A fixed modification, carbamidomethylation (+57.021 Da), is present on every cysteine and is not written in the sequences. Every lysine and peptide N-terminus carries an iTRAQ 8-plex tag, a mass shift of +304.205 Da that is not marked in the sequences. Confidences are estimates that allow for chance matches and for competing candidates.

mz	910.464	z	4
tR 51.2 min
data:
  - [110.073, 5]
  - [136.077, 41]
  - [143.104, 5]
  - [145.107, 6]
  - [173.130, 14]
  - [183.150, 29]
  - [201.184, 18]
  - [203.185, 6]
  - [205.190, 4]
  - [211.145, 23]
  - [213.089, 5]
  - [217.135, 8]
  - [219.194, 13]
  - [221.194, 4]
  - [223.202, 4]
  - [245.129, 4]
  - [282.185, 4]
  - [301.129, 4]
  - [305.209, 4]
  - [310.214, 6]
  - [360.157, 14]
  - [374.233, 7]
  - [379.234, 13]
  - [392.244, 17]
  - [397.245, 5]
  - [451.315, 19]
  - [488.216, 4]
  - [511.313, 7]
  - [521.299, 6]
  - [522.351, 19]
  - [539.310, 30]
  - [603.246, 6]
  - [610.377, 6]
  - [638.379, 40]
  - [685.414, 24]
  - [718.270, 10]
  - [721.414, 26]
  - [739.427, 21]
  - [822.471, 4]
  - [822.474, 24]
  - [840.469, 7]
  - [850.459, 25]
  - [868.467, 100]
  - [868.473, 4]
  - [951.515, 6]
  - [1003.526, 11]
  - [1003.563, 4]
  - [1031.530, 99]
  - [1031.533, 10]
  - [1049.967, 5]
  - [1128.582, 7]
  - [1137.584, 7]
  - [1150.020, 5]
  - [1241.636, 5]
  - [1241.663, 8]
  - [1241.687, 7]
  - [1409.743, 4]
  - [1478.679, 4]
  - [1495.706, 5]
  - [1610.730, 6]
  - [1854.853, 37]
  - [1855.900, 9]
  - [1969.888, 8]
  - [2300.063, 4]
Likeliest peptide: SFVTEYPIVSIEDPFDQDDWEHYAK (very strong)
Calculated mass: 3637.7714 Da
Explained intensity: 51%
Backbone bonds with an ion: 20 of 24
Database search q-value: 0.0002
Neutral mass: 3637.827 Da
Ion assignments: Imm-H 110.073, Imm-Y 136.077, int PF 245.129, int HY 301.129, cleaved tag 305.209, int PIV 310.214, b1 392.244, int PIVS 397.245, y1 451.315, int PFDQ 488.216, a2 511.313, b2-H2O 521.299, y2 522.351, b2 539.310, b3 638.379, y3 685.414, b4-H2O 721.414, b4 739.427, y4 822.474, a5 840.469, b5-H2O 850.459, b5 868.473, y5 951.515, b6 1031.533, y14++ 1049.967, b7 1128.582, y6 1137.584, y16++ 1150.020, b8 1241.663, b10-H2O 1409.743, y9-NH3 1478.679, y9 1495.706, y10 1610.730, y12 1854.853, y13 1969.888

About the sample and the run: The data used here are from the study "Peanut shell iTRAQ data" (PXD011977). Taxon: Arachis hypogaea. Conditions of this sample: run type: fraction series; material: shell; extract: high-pH reversed-phase peptide fraction; itraq channels: mixed treatment conditions. Protease: trypsin. These spectra were measured on TripleTOF 5600.